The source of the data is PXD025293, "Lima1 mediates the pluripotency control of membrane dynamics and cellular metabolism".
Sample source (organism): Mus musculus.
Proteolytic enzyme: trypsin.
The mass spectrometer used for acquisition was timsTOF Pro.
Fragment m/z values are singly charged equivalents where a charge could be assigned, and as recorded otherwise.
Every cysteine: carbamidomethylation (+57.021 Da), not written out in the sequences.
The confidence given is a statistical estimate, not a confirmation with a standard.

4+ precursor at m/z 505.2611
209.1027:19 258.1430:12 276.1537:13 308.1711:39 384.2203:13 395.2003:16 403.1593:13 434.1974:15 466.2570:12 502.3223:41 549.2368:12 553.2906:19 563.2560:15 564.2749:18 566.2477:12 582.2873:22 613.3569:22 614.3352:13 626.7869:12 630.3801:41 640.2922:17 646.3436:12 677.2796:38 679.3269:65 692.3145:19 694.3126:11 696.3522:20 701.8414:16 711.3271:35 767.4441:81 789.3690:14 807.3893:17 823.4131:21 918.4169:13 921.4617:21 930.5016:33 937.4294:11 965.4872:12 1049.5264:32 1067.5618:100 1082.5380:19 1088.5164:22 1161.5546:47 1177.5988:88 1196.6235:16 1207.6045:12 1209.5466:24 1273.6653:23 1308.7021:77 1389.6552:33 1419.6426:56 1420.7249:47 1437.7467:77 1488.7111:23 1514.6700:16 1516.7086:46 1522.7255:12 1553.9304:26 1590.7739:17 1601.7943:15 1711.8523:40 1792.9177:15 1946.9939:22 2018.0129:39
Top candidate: AHVSWELQHYHQLLEK
ID confidence: 0.99
PTMs: none; Elemental formula: C93H136N26O25; Intensity explained: 55%; Backbone bonds with an ion: 13 of 15; Protein match: Methionine--tRNA ligase, cytoplasmic (Mars1, Q68FL6); Location: 685-700; Measured neutral mass: 2017.015 Da; Order taken from the database: E15-K16
Interpreted peaks: 209.10 b2+, 258.14 y2-H2O+, 276.15 y2+, 308.17 b3+, 384.22 y6++, 395.20 b4+, 403.16 internal-SWE, 502.32 y4+, 566.25 internal-QHYH, 613.36 y5-NH3+, 630.38 y5+, 646.34 y10-NH3++, 692.31 b6-H2O+, 767.44 y6+, 823.41 b7+, 930.50 y7+, 965.49 y15-NH3++, 1067.56 y8+, 1088.52 b9+, 1177.60 y9-H2O+, 1308.70 y10+, 1420.72 y11-NH3+, 1437.75 y11+, 1488.71 a12+, 1516.71 b12+, 1792.92 y14-NH3+, 1946.99 y15+, 2018.01 prec+